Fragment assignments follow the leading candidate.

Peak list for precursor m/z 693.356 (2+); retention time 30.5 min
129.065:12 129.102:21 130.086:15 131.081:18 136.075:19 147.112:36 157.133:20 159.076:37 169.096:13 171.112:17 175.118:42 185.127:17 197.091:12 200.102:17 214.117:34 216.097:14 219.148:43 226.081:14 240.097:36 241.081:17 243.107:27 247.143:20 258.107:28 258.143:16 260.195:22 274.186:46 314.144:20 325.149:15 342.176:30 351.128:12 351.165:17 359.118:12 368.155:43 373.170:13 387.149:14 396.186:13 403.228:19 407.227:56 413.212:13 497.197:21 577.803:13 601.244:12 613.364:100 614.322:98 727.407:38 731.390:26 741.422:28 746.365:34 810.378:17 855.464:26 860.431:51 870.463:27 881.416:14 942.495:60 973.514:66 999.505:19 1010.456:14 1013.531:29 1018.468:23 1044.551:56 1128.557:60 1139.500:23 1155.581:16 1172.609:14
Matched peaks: a2 131.081 | b2 159.076 | y1 175.118 | b3 258.143 | b4 373.170 | y3 403.228 | y5 614.322 | y6 727.407 | y7 855.464 | y8 942.495 | y9 1013.531 | y10 1128.557
Leading candidate: SAVDASQLPNVER - 99%
Modifications: none | Share of listed intensity explained: 26% | Cleavages seen: 9 of 12 | Neutral mass: 1384.697 Da

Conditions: Sample conditions: organism: mouse gut microbiome with Escherichia coli spike-in; material: feces peptides spiked with E. coli peptides; treatment: 13C-labeled E. coli peptide spike-in; dose: 50 atom% 13C. Cleavage enzyme: trypsin. Fragment spectra were generated by HCD and measured on Orbitrap Fusion.